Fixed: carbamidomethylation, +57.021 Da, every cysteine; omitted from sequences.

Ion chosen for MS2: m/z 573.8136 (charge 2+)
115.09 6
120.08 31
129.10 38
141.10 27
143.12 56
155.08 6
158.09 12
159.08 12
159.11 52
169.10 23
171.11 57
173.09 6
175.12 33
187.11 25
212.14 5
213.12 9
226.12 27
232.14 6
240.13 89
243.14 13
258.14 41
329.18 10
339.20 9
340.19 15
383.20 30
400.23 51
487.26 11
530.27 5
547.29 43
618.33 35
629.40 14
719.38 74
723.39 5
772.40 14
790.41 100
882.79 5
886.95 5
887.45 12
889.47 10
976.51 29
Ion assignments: 790.41 is y8, 240.13 is b3-H2O, 719.38 is y7, 171.11 is b2, 143.12 is a2, 159.11 is int SV-CO, 400.23 is y4, 547.29 is y5, 258.14 is b3, 618.33 is y6, 175.12 is y1, 120.08 is imm. F, 383.20 is y4-NH3, 976.51 is y10, 226.12 is int PAG, 141.10 is int PA-CO, 187.11 is int SV, 169.10 is int PA, 772.40 is y8-H2O, 159.08 is int AS, 158.09 is y1-NH3, 889.47 is y9, 329.18 is int ASVA, 339.20 is b4-H2O, 173.09 is int AT, 232.14 is y2, 155.08 is int AT-H2O, 530.27 is y5-NH3
First choice: VASVATAFPAGR - 99%
Modified residues: none | Molecular formula: C51H83N15O15 | Calculated mass: 1145.6193 Da | Bond coverage: 9 of 11 | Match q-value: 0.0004 | From protein: Deoxyribose-phosphate aldolase (SCO4914, Q9AD83) | Residues: 134-145 | Species: Streptomyces coelicolor

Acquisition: The sample analysed here came from Streptomyces coelicolor A3(2). Sample details: strain: A3(2); material: 70S ribosome fraction; genotype: wblC deletion mutant; treatment: tetracycline; dose: 0.25 µg/ml; time: 2 h. Digestion enzyme: trypsin. Tandem mass spectra were obtained on Q Exactive by means of HCD fragmentation.